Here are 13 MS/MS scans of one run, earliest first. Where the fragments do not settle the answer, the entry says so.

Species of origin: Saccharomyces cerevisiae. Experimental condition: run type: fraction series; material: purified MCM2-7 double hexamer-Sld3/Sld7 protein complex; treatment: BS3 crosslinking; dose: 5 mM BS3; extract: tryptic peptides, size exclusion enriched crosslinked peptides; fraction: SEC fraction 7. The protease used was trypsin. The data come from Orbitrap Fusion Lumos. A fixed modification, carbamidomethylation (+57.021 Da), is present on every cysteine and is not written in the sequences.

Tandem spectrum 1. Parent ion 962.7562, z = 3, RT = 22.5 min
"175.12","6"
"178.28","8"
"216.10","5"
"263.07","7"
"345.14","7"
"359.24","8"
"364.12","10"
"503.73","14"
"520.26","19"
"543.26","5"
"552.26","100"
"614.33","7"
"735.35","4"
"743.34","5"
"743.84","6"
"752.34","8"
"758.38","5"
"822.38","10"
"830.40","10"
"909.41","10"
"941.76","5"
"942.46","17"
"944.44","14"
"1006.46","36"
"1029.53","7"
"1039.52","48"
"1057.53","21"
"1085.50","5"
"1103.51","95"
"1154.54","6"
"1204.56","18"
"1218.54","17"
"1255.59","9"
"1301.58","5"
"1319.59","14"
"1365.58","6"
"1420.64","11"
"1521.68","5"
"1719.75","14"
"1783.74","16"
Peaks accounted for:
  175.12 y1
  359.24 y3
  735.35 y6
  822.38 y7
  909.41 y8
  1006.46 y9
  503.73 y9²⁺
  1103.51 y10
  552.26 y10²⁺
  1218.54 y11
  216.10 b2
  345.14 b3
  614.33 b5
  830.40 b7
  944.44 b8
  1057.53 b9
  1783.74 b15
  758.38 y7-CH4SO
  942.46 y9-CH4SO
  1085.50 y10-H2O
  543.26 y10-H2O²⁺
  1154.54 y11-CH4SO
  1039.52 b9-H2O
  520.26 b9-H2O²⁺
  1029.53 a9
Candidate: TNEIRSENLMDTTM[Dioxidation]DPPSSM[Oxidation]NDALR
P(correct): 90%
Molecular formula: C113H188N34O48S3
Precursor error: -0.3 ppm
Protein match: DNA replication licensing factor MCM7 (MCM7, P38132)
Protein's organism: Saccharomyces cerevisiae
Observed mass: 2885.247 Da

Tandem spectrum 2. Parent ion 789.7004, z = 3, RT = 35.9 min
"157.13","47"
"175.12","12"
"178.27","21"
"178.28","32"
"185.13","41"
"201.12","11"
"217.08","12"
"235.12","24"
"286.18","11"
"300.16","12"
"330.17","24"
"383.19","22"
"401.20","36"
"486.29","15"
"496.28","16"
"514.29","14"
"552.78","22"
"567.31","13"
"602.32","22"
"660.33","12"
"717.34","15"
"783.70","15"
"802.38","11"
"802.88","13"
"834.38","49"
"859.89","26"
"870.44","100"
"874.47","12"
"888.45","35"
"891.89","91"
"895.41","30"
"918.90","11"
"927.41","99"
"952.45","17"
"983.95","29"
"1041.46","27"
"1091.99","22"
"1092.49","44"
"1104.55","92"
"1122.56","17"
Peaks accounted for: no ion series assigned
Candidate: unassigned
Observed mass: 2366.079 Da

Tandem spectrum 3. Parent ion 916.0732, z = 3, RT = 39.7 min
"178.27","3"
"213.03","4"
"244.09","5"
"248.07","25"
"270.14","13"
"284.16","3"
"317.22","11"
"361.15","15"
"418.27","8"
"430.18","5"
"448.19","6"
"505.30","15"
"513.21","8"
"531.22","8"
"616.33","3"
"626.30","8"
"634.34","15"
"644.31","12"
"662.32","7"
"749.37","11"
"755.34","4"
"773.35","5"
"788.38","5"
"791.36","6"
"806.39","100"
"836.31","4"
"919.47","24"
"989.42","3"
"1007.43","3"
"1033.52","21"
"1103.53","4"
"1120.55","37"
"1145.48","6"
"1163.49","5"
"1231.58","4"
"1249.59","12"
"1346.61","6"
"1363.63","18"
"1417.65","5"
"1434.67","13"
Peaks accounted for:
  317.22 y2
  418.27 y3
  505.30 y4
  634.34 y5
  749.37 y6
  806.39 y7
  919.47 y8
  1033.52 y9
  1120.55 y10
  1249.59 y11
  1363.63 y12
  1434.67 y13
  248.07 b2
  361.15 b3
  448.19 b4
  662.32 b6
  791.36 b7
  1007.43 b9
  616.33 y5-H2O
  788.38 y7-H2O
  1103.53 y10-NH3
  1231.58 y11-H2O
  1346.61 y12-NH3
  1417.65 y13-NH3
  430.18 b4-H2O
  531.22 b5-H2O
  644.31 b6-H2O
  773.35 b7-H2O
  989.42 b9-H2O
  1163.49 b11-H2O
  244.09 NE internal
Candidate: SCLSTIESESSMANESNIGDESTK[Acetyl]K
P(correct): 90%
Molecular formula: C108H180N30O49S2
Precursor error: +0.8 ppm
Protein match: Minichromosome maintenance protein 5 (MCM5, P29496)
Protein's organism: Saccharomyces cerevisiae
Observed mass: 2745.198 Da

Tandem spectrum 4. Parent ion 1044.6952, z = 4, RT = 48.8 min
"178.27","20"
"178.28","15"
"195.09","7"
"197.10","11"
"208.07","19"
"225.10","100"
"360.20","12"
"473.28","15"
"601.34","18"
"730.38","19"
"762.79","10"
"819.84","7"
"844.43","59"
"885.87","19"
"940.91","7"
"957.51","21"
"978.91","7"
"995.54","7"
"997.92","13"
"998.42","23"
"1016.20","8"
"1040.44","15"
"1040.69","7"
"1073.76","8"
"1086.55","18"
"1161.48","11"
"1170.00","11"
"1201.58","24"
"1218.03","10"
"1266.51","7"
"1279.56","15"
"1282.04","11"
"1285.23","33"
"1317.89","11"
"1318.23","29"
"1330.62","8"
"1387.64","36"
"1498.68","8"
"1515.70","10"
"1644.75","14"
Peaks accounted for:
  360.20 y3
  473.28 y4
  601.34 y5
  730.38 y6
  844.43 y7
  957.51 y8
  1086.55 y9
  1201.58 y10
  1330.62 y11
  1387.64 y12
  1515.70 y13
  1644.75 y14
  1317.89 y34³⁺
  225.10 b2
  762.79 b13²⁺
  997.92 b17²⁺
  1073.76 b28³⁺
  1498.68 y13-NH3
  1282.04 b23-H3PO4²⁺
  197.10 a2
  1040.44 precursor-NH3⁴⁺
  998.42 b17²⁺ M+1
  1040.69 precursor-NH3⁴⁺ M+1
  1318.23 y34³⁺ M+1
Candidate: SHPENDEDREGEELKNN[Deamidated]GES[Phospho]AIEQGEDEINEQLNAR
P(correct): 55%
Next best: SHPENDEDREGEELKN[Deamidated]NGES[Phospho]AIEQGEDEINEQLNAR, probability 20%; SHPEN[Deamidated]DEDREGEELKNNGES[Phospho]AIEQGEDEINEQLNAR, probability 15%
Protein match: DNA replication licensing factor MCM2 (MCM2, P29469)
Protein's organism: Saccharomyces cerevisiae
Observed mass: 4174.752 Da

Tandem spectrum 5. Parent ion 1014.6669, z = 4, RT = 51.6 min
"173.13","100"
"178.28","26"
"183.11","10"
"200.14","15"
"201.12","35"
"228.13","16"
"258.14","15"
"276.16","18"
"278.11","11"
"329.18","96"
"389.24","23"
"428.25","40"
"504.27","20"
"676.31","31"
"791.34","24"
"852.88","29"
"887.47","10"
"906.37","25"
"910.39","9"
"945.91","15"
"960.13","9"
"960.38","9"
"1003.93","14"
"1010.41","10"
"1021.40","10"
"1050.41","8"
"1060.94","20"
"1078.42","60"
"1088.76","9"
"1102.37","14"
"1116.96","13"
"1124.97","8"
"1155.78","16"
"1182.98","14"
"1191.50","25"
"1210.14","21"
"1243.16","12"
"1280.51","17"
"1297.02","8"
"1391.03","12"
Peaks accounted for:
  276.16 y2
  389.24 y3
  504.27 y4
  676.31 y6
  791.34 y7
  906.37 y8
  1021.40 y9
  1078.42 y10
  1191.50 y11
  852.88 y15²⁺
  910.39 y16²⁺
  945.91 y17²⁺
  1060.94 y19²⁺
  1124.97 y20²⁺
  1088.76 y29³⁺
  1155.78 y31³⁺
  1210.14 y32³⁺
  1243.16 y33³⁺
  201.12 b2
  329.18 b3
  428.25 b4
  258.14 y2-H2O
  183.11 b2-H2O
  173.13 a2
  1010.41 precursor-NH3⁴⁺
  200.14 QV-CO internal
  228.13 QV internal
  278.11 YN internal
Candidate: SIQVYNSNNAANYNDDQDDADERDLLGDDDGDDLEK + an aluminium ion in place of three protons (+23.958 Da) (site open)
P(correct): 90%
Protein match: DNA replication licensing factor MCM3 (MCM3, P24279)
Protein's organism: Saccharomyces cerevisiae
Observed mass: 4054.638 Da

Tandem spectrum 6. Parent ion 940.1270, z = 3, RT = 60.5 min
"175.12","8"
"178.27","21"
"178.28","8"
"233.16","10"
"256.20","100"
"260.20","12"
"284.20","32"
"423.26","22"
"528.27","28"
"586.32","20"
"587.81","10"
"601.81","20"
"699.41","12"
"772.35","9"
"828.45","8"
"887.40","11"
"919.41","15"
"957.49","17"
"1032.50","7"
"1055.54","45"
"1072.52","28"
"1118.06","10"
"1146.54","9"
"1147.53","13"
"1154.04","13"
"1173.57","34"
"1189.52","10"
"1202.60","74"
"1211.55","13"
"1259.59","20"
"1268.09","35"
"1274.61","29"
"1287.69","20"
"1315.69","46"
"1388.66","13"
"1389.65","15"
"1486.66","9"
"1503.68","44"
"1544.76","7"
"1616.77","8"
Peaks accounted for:
  260.20 y2
  423.26 y3
  586.32 y4
  699.41 y5
  828.45 y6
  957.49 y7
  1072.52 y8
  1173.57 y9
  1274.61 y10
  1389.65 y11
  1503.68 y12
  1616.77 y13
  1154.04 y18²⁺
  1211.55 y19²⁺
  1268.09 y20²⁺
  284.20 b2
  1055.54 b8
  528.27 b8²⁺
  1202.60 b9
  601.81 b9²⁺
  1315.69 b10
  1544.76 b12
  1486.66 y12-NH3
  1259.59 y20-NH3²⁺
  256.20 a2
  1287.69 a10
Candidate: K[Acetyl]ILDEREEFINN[Deamidated]TTDEELYYIK
P(correct): 60%
Next best: K[Acetyl]ILDEREEFIN[Deamidated]NTTDEELYYIK, probability 30%
Protein match: DNA replication licensing factor MCM4 (MCM4, P30665)
Protein's organism: Saccharomyces cerevisiae
Observed mass: 2817.359 Da

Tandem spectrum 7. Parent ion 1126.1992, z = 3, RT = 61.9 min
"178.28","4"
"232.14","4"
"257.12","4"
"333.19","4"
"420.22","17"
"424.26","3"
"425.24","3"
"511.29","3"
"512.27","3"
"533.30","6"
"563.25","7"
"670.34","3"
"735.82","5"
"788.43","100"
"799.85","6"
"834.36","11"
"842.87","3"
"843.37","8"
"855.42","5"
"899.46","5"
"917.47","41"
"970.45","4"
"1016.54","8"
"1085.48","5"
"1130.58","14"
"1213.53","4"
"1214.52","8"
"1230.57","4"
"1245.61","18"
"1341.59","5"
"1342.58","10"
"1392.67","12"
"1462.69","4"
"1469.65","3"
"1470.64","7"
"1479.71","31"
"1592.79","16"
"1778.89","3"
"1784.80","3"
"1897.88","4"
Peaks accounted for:
  232.14 y2
  333.19 y3
  420.22 y4
  533.30 y5
  788.43 y8
  917.47 y9
  1016.54 y10
  1130.58 y11
  1245.61 y12
  1392.67 y13
  1479.71 y14
  1592.79 y15
  1778.89 y17
  425.24 b4
  512.27 b5
  670.34 b7
  855.42 b9
  970.45 b10
  1085.48 b11
  1214.52 b12
  1342.58 b13
  1470.64 b14
  1784.80 b17
  1897.88 b18
  899.46 y9-H2O
  1462.69 y14-NH3
  257.12 QQ internal
Candidate: LPN[Deamidated]VSSAGQDDEQQQSVISFDNVEPGTISTGR
P(correct): 85%
Molecular formula: C140H222N40O57
Precursor error: +1.6 ppm
Protein match: DNA replication licensing factor MCM3 (MCM3, P24279)
Protein's organism: Saccharomyces cerevisiae
Observed mass: 3375.576 Da

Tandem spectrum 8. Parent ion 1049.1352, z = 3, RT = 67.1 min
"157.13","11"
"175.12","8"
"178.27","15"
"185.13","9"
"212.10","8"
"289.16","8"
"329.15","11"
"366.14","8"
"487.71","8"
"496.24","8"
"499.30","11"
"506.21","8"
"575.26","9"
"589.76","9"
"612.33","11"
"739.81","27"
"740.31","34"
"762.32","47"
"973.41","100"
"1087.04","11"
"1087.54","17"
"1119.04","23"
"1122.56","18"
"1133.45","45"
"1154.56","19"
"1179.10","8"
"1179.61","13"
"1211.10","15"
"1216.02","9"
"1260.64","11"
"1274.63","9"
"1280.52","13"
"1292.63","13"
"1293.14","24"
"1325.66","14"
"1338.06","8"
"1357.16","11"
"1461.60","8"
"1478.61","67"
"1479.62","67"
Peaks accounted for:
  175.12 y1
  289.16 y2
  762.32 y6
  973.41 y8
  1133.45 y9
  1280.52 y10
  1478.61 y12
  739.81 y12²⁺
  185.13 b2
  612.33 b6
  1274.63 b11
  1461.60 y12-NH3
  496.24 b5-NH3
  157.13 a2
  212.10 PN internal
  329.15 VDN internal
  506.21 PTFC internal
  740.31 y12²⁺ M+1
  1479.62 y12 M+1
Candidate: AIVDNVEQ[Deamidated]SFK[Acetyl]YTEPTFCPNPSCENR
P(correct): 70%
Next best: AIVDN[Deamidated]VEQSFK[Acetyl]YTEPTFCPNPSCENR, probability 15%
Protein match: DNA replication licensing factor MCM6 (MCM6, P53091)
Protein's organism: Saccharomyces cerevisiae
Observed mass: 3144.384 Da

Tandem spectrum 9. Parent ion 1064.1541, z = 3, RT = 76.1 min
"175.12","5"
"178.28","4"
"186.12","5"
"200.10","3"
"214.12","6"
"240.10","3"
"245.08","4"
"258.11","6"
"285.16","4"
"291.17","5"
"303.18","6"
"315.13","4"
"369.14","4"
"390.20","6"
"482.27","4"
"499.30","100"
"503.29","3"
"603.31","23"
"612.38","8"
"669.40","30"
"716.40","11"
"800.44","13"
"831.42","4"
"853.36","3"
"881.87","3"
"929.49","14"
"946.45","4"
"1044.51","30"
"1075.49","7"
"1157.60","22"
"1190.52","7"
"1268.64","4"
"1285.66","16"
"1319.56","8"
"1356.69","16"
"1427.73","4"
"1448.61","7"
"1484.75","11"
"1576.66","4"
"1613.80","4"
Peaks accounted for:
  175.12 y1
  303.18 y2
  499.30 y4
  612.38 y5
  669.40 y6
  800.44 y7
  929.49 y8
  1044.51 y9
  1157.60 y10
  1285.66 y11
  1356.69 y12
  1427.73 y13
  1484.75 y14
  1613.80 y15
  482.27 y4-NH3
  1268.64 y11-NH3
  186.12 NV-CO internal
  200.10 AQ internal
  214.12 NV internal
  240.10 EQ-H2O internal
  245.08 DE internal
  258.11 EQ internal
  285.16 NVA internal
  315.13 QEG internal
Candidate: RNVAYIDDEDEEQEGAAQLDEMGLPVQR
P(correct): 99%
Molecular formula: C132H208N38O52S
Precursor error: -3.6 ppm
Protein match: DNA replication licensing factor MCM2 (MCM2, P29469)
Protein's organism: Saccharomyces cerevisiae
Observed mass: 3189.440 Da

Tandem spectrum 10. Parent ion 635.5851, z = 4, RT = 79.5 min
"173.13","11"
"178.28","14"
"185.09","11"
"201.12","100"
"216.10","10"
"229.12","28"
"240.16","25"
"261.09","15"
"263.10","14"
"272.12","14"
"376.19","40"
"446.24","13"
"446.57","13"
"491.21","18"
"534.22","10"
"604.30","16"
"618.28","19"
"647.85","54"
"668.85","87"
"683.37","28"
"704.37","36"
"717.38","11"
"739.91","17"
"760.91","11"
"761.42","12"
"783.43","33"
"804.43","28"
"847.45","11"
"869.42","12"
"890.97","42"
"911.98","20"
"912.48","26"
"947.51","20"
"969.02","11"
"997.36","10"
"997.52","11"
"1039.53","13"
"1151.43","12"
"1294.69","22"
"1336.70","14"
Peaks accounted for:
  1039.53 y8
  1336.70 y11
  668.85 y11²⁺
  446.24 y11³⁺
  704.37 y12²⁺
  760.91 y13²⁺
  804.43 y14²⁺
  911.98 y16²⁺
  229.12 b2
  376.19 b3
  491.21 b4
  604.30 b5
  717.38 b6
  201.12 a2
  185.09 PS internal
  216.10 SQ internal
  263.10 FD internal
  446.57 y11³⁺ M+1
  761.42 y13²⁺ M+1
  912.48 y16²⁺ M+1
Candidate: DIFDILSQSLAPSIYGHDHIK[Acetyl]K
P(correct): 30%
Observed mass: 2538.311 Da

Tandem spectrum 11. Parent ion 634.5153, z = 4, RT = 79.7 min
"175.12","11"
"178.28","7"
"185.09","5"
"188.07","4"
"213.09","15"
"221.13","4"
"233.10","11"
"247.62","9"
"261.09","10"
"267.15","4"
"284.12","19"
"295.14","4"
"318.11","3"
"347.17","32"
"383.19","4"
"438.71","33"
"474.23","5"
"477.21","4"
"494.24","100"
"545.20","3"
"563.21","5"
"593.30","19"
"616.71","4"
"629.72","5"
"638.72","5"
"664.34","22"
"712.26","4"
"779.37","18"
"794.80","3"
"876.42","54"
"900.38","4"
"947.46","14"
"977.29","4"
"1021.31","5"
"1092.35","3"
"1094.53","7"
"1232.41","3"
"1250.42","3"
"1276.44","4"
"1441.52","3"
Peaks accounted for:
  175.12 y1
  347.17 y3
  494.24 y4
  247.62 y4²⁺
  593.30 y5
  664.34 y6
  779.37 y7
  876.42 y8
  438.71 y8²⁺
  947.46 y9
  474.23 y9²⁺
  1094.53 y10
  261.09 b2
  318.11 b3
  563.21 b6
  1021.31 b10
  1092.35 b11
  1441.52 b14
  477.21 y4-NH3
  545.20 b6-H2O
  1276.44 b13-H2O
  233.10 a2
  185.09 PD-CO internal
  213.09 PD internal
  267.15 FF-CO internal
  284.12 APD internal
  295.14 FF internal
  383.19 PDAV internal
Candidate: MEGSTGFDGDATTFFAPDAVFGDR and an aluminium ion in place of three protons (+23.958 Da), position not fixed by the fragments
P(correct): 90%
Protein match: DNA replication licensing factor MCM3 (MCM3, P24279)
Protein's organism: Saccharomyces cerevisiae
Observed mass: 2534.032 Da

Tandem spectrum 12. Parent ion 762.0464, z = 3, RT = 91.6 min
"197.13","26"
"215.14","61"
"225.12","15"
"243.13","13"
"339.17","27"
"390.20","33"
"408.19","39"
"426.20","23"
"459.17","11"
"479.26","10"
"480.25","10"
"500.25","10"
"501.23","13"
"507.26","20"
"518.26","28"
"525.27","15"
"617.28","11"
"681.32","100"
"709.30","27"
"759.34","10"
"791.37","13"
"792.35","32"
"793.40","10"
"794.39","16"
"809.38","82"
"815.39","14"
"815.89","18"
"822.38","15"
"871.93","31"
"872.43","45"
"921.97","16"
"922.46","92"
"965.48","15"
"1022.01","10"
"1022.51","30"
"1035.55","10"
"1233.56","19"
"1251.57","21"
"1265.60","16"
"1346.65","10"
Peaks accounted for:
  390.20 y3
  518.26 y4
  681.32 y5
  809.38 y6
  922.46 y7
  1035.55 y8
  1265.60 y10
  243.13 b2
  500.25 y4-H2O
  501.23 y4-NH3
  791.37 y6-H2O
  792.35 y6-NH3
  225.12 b2-H2O
  339.17 b3-H2O
  426.20 b4-H2O
  525.27 b5-H2O
  215.14 a2
Candidate: ELNSVIIDLDDILQYQNEK with a sodium ion in place of a proton (+21.982 Da) (unlocalised)
P(correct): 40%
Observed mass: 2283.117 Da

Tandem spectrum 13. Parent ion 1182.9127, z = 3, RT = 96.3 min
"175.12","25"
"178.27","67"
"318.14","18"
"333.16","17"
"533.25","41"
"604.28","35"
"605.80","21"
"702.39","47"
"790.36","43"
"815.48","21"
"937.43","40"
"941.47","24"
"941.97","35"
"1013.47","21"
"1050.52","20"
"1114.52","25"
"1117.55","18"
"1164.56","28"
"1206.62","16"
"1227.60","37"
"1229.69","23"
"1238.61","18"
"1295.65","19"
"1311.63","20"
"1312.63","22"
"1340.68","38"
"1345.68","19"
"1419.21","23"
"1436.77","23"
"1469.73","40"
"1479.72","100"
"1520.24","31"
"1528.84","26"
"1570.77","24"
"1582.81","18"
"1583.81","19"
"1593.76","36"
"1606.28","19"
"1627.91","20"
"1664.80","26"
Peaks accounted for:
  175.12 y1
  1206.62 y9
  1117.55 y19²⁺
  1238.61 y21²⁺
  1345.68 y23²⁺
  1419.21 y24²⁺
  1520.24 y26²⁺
  1570.77 y27²⁺
  1606.28 y28²⁺
  318.14 b3-H2O
Candidate: ATYATSDFTLLELNNAANPAFN[Deamidated]LFWAGWDRR
P(correct): 40%
Next best: ATYATSDFTLLELNN[Deamidated]AANPAFNLFWAGWDRR, probability 20%; ATYATSDFTLLELN[Deamidated]NAANPAFNLFWAGWDRR, probability 15%; ATYATSDFTLLELNNAAN[Deamidated]PAFNLFWAGWDRR, probability 10%
The site of the modification is ambiguous.
Protein match: Protease 1 (P15636)
Protein's organism: Achromobacter lyticus
Observed mass: 3545.716 Da